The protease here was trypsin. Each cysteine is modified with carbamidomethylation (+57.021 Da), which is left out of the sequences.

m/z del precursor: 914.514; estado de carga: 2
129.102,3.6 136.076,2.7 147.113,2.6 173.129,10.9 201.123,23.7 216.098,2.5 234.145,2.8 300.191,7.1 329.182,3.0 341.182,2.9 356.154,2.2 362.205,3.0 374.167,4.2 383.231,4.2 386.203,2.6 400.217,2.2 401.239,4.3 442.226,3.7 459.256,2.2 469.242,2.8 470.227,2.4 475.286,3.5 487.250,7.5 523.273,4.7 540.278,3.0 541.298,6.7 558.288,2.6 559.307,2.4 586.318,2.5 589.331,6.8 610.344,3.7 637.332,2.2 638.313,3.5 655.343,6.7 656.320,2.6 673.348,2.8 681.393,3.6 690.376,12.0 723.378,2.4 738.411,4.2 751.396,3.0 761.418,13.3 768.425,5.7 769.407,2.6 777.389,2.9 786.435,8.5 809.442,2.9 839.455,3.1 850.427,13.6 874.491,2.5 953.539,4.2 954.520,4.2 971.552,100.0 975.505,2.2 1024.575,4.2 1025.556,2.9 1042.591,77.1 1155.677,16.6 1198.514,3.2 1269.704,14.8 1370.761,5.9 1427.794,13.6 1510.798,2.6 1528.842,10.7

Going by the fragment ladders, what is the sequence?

At charge 2+, a precursor m/z of 914.514 gives a neutral mass of 1827.013 Da.

The y ladder begins at 19.018 (water plus a proton) and is read from the C-terminus:
y1 147.113: +128.095 = K
y2 234.145: +87.032 = S
y3 362.205: +128.060 = Q
y4 475.286: +113.081 = L/I
y5 589.331: +114.045 = N
y6 690.376: +101.045 = T
y7 761.418: +71.042 = A
y8 874.491: +113.073 = L/I
y9 971.552: +97.061 = P
y10 1042.591: +71.039 = A
y11 1155.677: +113.086 = L/I
y12 1269.704: +114.027 = N
y13 1370.761: +101.057 = T
y14 1427.794: +57.033 = G
y15 1528.842: +101.048 = T
From the last y ion up to MH+: 299.18 = a gap, perhaps L/I + W

b ladder, starting at 1.007 for a proton, read from the N-terminus:
b2 201.123: +200.116 = a gap, perhaps L/I + S, or T + V
b3 300.191: +99.068 = V
b4 401.239: +101.048 = T
b6 559.307: +158.068 = a gap, perhaps A + S, or G + T
b7 673.348: +114.041 = N
b8 786.435: +113.087 = L/I
b10 954.520: +168.085 = a gap, perhaps A + P

From these steps alone: (200.116 Da)VTGTNLAPLATNLQSK. L = Leu or Ile.

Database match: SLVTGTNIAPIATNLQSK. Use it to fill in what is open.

200.116: SL, 200.116 by calculation
Peptide mass: 1827.010 Da (calculated).

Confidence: secure
Peak annotations: 129.10 y1-H2O; 147.11 y1; 173.13 a2; 201.12 b2; 216.10 internal-TN; 234.15 y2; 300.19 b3; 329.18 internal-TNI; 362.21 y3; 374.17 internal-TGTN; 383.23 b4-H2O; 386.20 internal-GTNI; 400.22 internal-TNIA; 401.24 b4; 475.29 y4; 541.30 b6-H2O; 559.31 b6; 589.33 y5; 655.34 b7-H2O; 656.32 b7-NH3; 673.35 b7; 690.38 y6; 761.42 y7; 768.43 b8-H2O; 769.41 b8-NH3; 786.44 b8; 839.46 b9-H2O; 874.49 y8; 953.54 y9-H2O; 954.52 b10; 971.55 y9; 1024.58 y10-H2O; 1025.56 y10-NH3; 1042.59 y10; 1155.68 y11; 1269.70 y12; 1370.76 y13; 1427.79 y14; 1510.80 y15-H2O; 1528.84 y15